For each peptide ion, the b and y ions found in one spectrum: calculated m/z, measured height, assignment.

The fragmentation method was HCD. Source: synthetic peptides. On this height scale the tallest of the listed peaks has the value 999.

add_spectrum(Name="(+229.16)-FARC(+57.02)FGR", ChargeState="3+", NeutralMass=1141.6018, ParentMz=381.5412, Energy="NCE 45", Mz=np.array([175.119, 232.140, 302.692, 348.174, 377.239, 379.209, 382.707, 383.693, 448.276, 539.240, 604.377]), intensity=np.array([999, 450, 140, 40, 739, 310, 20, 80, 200, 330, 30]), annotation=["y1", "y2", "b3++", "y5++", "b1", "y3", "b4++", "y6++", "b2", "y4", "b3"])

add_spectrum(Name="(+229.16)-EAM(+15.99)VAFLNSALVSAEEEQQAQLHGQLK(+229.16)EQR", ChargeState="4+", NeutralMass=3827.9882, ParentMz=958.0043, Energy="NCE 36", Mz=np.array([175.119, 303.178, 359.213, 430.250, 432.220, 544.325, 577.285, 612.854, 669.396, 676.354, 733.425, 747.391, 768.944, 780.070, 789.478, 813.093, 832.973, 894.459, 897.003, 902.562, 961.524, 1007.543, 1026.045, 1030.621, 1087.642, 1090.567, 1121.586, 1126.085, 1169.601, 1208.618, 1219.135, 1224.701, 1275.677, 1279.655, 1311.196, 1337.785, 1354.712, 1392.740, 1465.844, 1536.881, 1664.939]), intensity=np.array([107, 150, 32, 54, 64, 75, 226, 118, 75, 344, 86, 956, 161, 21, 54, 11, 118, 999, 150, 64, 193, 376, 204, 32, 290, 269, 86, 290, 892, 54, 483, 258, 236, 118, 75, 118, 75, 64, 75, 54, 21]), annotation=["y1", "y2", "b1", "b2", "y3", "y7++", "b3", "y8++", "y9++", "b4", "y10++", "b5", "y11++", "y18+++", "y4", "y19+++", "y12++", "b6", "y13++", "y5", "y14++", "b7", "y15++", "y6", "y7", "y16++", "b8", "y17++", "y18++", "b9", "y19++", "y8", "y20++", "b10", "y21++", "y9", "y22++", "b11", "y10", "y11", "y12"])

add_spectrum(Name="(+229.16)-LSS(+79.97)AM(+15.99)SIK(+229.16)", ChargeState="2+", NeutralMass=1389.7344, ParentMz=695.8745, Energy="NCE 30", Mz=np.array([343.254, 376.276, 430.286, 489.360, 576.392, 597.285, 723.427, 794.464, 815.357, 902.389, 1048.495]), intensity=np.array([709, 999, 300, 260, 410, 80, 110, 360, 80, 60, 80]), annotation=["b1", "y1", "b2", "y2", "y3", "b3", "y4", "y5", "b5", "b6", "y7"])

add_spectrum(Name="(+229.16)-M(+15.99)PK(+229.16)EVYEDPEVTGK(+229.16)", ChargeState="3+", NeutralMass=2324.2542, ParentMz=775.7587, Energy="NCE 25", Mz=np.array([376.276, 377.206, 430.258, 433.297, 480.783, 530.317, 534.345, 611.849, 633.413, 676.370, 733.884, 762.456, 846.931, 859.509, 896.466, 946.989, 974.536, 975.035, 1103.578, 1266.641, 1466.760]), intensity=np.array([10, 50, 70, 60, 30, 60, 110, 40, 50, 80, 999, 10, 40, 460, 40, 20, 40, 50, 10, 10, 10]), annotation=["y1", "b1", "y6++", "y2", "b4++", "b5++", "y3", "b6++", "y4", "b7++", "b8++", "y5", "b10++", "y6", "b11++", "b12++", "y7", "y13++", "y8", "y9", "b8"])

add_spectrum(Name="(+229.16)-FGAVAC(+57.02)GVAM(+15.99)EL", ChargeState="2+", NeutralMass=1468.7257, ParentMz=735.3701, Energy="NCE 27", Mz=np.array([132.102, 261.145, 377.239, 408.180, 479.217, 505.297, 604.366, 635.307, 675.403, 795.338, 835.433, 866.375, 892.455, 991.523, 1062.560, 1209.596]), intensity=np.array([20, 50, 30, 430, 310, 90, 280, 40, 380, 90, 290, 40, 480, 999, 709, 170]), annotation=["y1", "y2", "b1", "y3", "y4", "b3", "b4", "y6", "b5", "y7", "b6", "y8", "b7", "b8", "b9", "b10"])

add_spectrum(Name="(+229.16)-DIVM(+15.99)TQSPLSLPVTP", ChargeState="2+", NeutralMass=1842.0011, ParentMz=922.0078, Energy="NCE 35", Mz=np.array([116.071, 217.118, 316.187, 345.197, 413.239, 458.281, 526.324, 557.350, 704.385, 805.433, 933.491, 1020.523, 1117.576, 1230.660, 1317.692, 1430.776]), intensity=np.array([212, 893, 45, 151, 439, 212, 30, 500, 379, 257, 530, 999, 15, 136, 197, 91]), annotation=["y1", "y2", "y3", "b1", "y4", "b2", "y5", "b3", "b4", "b5", "b6", "b7", "b8", "b9", "b10", "b11"])

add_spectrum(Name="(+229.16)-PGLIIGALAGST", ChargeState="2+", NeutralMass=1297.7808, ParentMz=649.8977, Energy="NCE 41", Mz=np.array([120.066, 207.098, 384.244, 497.328, 610.413, 723.497, 780.518, 851.555, 964.639, 1035.676, 1092.698]), intensity=np.array([100, 60, 90, 569, 969, 250, 999, 999, 130, 30, 20]), annotation=["y1", "y2", "b2", "b3", "b4", "b5", "b6", "b7", "b8", "b9", "b10"])

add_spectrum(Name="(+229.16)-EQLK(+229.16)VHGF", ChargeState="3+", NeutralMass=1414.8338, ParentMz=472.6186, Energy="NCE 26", Mz=np.array([166.086, 223.108, 359.213, 360.167, 459.235, 479.310, 487.271, 528.845, 597.374, 600.355, 625.885]), intensity=np.array([20, 60, 10, 150, 20, 470, 50, 999, 180, 20, 20]), annotation=["y1", "y2", "b1", "y3", "y4", "b4++", "b2", "b5++", "b6++", "b3", "b7++"])

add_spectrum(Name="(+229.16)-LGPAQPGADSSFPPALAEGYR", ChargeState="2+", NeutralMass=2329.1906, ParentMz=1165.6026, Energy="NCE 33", Mz=np.array([175.119, 343.254, 395.204, 400.276, 497.328, 524.246, 568.366, 595.283, 696.424, 708.367, 817.894, 850.498, 876.457, 921.536, 973.510, 994.479, 1036.562, 1120.579, 1123.594, 1207.611, 1210.627, 1294.643, 1357.695, 1409.670, 1480.707, 1537.728, 1634.781]), intensity=np.array([130, 450, 270, 250, 40, 30, 260, 90, 999, 50, 80, 30, 70, 70, 539, 70, 310, 70, 30, 40, 80, 360, 170, 40, 40, 30, 330]), annotation=["y1", "b1", "y3", "b2", "b3", "y4", "b4", "y5", "b5", "y6", "y16++", "b7", "y8", "b8", "y9", "y20++", "b9", "y10", "b10", "y11", "b11", "y12", "b12", "y13", "y14", "y15", "y16"])

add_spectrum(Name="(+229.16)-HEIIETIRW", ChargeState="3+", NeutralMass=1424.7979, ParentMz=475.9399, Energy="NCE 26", Mz=np.array([184.118, 205.097, 248.639, 288.169, 305.182, 361.198, 361.724, 367.229, 409.232, 426.245, 474.282, 476.769, 496.272, 575.330, 609.356, 611.361, 704.373, 722.440, 817.457, 851.482, 930.541]), intensity=np.array([10, 30, 190, 10, 320, 50, 80, 160, 20, 60, 70, 10, 679, 440, 759, 30, 999, 80, 609, 30, 40]), annotation=["b1++", "y1", "b2++", "y4++", "b3++", "y2", "b4++", "b1", "y6++", "b5++", "y3", "b6++", "b2", "y4", "b3", "b8++", "y5", "b4", "y6", "b5", "y7"])

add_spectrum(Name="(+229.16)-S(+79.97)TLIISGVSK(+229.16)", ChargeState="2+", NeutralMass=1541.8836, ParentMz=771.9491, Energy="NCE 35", Mz=np.array([376.276, 397.169, 463.308, 498.216, 562.376, 611.300, 619.398, 706.430, 724.384, 819.514, 837.468, 932.598, 981.522, 1045.682, 1080.590, 1146.729]), intensity=np.array([599, 380, 659, 50, 160, 230, 490, 999, 410, 799, 160, 310, 20, 140, 30, 180]), annotation=["y1", "b1", "y2", "b2", "y3", "b3", "y4", "y5", "b4", "y6", "b5", "y7", "b7", "y8", "b8", "y9"])